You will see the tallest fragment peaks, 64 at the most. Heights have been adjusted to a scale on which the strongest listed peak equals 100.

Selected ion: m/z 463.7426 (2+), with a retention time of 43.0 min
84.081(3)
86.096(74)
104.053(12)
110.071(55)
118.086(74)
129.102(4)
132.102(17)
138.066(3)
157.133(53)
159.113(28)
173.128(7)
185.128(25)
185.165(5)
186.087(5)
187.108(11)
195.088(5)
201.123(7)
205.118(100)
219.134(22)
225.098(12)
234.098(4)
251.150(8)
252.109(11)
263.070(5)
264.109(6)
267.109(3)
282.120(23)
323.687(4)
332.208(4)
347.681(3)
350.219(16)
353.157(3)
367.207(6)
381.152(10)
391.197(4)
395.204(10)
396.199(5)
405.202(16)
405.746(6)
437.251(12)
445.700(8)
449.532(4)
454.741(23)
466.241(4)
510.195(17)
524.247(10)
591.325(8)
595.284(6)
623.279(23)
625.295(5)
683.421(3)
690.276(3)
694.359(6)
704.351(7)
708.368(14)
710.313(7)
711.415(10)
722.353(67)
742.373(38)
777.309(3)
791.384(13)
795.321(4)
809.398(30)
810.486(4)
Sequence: VLHSPGMSV (0.99)
Mods: none; Formula: C40H67N11O12S; Intensity explained: 48%; Bonds covered: 5 of 8
Interpreted peaks: 118.086 y1; 205.118 y2; 350.219 b3; 437.251 b4; 591.325 b6; 809.398 b8; 405.202 b8^2+; 187.108 y2-H2O; 332.208 b3-H2O; 704.351 b7-H2O; 791.384 b8-H2O; 396.199 b8-H2O^2+; 185.165 a2; 454.741 prec-H2O^2+; 225.098 int. HS; 251.150 int. LH; 86.096 imm(L/I); 104.053 imm(M); 110.071 imm(H)

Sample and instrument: The sample was obtained from Homo sapiens. Conditions of this sample: run type: fraction series; strain: SK-N-MC expressing HLA-A*02:01; material: cells; health: Ewing sarcoma; treatment: interferon gamma; dose: 100 IU/mL; time: 24 h; extract: HLA class I peptides (bb7.2 immunoprecipitation); fraction: 5. Peptides analyzed as is, no protease digest. Mass spectrometer Orbitrap Fusion, fragmentation HCD.